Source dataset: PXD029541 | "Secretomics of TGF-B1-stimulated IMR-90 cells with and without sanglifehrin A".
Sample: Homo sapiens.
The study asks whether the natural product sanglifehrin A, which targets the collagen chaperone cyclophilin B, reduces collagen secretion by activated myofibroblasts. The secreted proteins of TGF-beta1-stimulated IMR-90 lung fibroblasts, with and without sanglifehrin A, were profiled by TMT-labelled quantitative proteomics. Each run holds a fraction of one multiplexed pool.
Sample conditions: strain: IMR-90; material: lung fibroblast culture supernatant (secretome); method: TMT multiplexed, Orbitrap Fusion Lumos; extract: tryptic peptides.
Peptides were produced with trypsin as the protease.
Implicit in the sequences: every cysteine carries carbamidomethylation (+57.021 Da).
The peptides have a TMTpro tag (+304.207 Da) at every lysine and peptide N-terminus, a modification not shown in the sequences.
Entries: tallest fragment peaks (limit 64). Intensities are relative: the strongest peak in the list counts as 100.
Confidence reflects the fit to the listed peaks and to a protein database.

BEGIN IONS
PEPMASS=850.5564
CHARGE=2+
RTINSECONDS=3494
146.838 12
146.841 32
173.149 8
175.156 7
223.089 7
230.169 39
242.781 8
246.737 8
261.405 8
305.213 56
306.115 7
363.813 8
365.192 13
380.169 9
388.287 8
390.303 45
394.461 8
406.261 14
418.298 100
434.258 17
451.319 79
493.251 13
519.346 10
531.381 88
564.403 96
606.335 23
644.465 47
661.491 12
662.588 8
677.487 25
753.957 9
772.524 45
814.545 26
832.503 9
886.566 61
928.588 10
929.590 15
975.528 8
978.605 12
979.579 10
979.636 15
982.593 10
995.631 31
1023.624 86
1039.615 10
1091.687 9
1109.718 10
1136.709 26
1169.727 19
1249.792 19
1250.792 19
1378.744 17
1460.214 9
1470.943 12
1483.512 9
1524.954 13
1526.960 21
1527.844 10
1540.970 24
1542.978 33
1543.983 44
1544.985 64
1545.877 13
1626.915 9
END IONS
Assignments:
mz,ion
451.32,y1
564.40,y2
677.49,y3
814.55,y4
928.59,y5
1169.73,y7
418.30,b1
531.38,b2
644.47,b3
772.52,b4
886.57,b5
1023.62,b6
1136.71,b7
1249.79,b8
1039.62,y6-17
390.30,a1
995.63,a6
365.19,int. NHI
380.17,int. QNH
493.25,int. LQNH
305.21,whole tag
1250.79,b8 M+1
Best candidate: LILQNHILK (near certain, 99%)
Modified residues: only the fixed ones
Calculated monoisotopic mass: 1699.1006 Da
Intensity explained: 59%
From protein: Periostin (POSTN, Q15063)
Species: Homo sapiens
Precursor neutral mass: 1699.098 Da
Stretches of unproven order: none